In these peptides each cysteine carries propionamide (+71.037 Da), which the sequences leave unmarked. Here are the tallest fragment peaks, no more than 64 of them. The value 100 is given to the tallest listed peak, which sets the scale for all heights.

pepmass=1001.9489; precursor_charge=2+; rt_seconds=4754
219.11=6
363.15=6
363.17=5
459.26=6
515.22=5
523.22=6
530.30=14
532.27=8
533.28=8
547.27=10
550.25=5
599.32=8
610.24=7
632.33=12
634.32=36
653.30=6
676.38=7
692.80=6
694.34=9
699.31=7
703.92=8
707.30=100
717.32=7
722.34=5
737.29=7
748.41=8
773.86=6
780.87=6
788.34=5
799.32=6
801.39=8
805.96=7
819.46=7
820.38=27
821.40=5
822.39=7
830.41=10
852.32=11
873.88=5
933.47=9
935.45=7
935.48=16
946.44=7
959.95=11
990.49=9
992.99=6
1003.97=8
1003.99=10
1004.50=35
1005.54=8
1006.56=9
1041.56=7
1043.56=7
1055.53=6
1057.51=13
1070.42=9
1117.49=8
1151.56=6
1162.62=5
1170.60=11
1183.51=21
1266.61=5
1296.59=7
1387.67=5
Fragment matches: 523.22: y3+ +CCR, 610.24: y4+ +S, 707.30: y5+ +P, 820.38: y6+ +L, 933.47: y7+ +I, 1004.50: y8+ +A, 1151.56: y9+ +F, 1266.61: y10+ +D, 737.29: b7+, 852.32: b8+ +D, 1070.42: b10+ +FA, 1183.51: b11+ +I, 1296.59: b12+ +L
Candidate: FGSQDMADFAILPSCCR, 99%
Mods: only the fixed ones
Monoisotopic mass: 2001.8747 Da
Matched intensity: 38%
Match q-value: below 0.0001
Protein: P2X purinoceptor 7 (P2RX7, Q99572)
Protein's organism: Homo sapiens
Observed mass: 2001.883 Da

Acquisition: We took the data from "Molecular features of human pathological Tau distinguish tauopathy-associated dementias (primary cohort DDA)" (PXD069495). Taxonomy: Homo sapiens. Experimental condition: material: cerebral cortex; clinical group: chronic traumatic encephalopathy; extract: sarkosyl-insoluble fraction. Protease used: trypsin. The spectra were recorded on timsTOF Pro.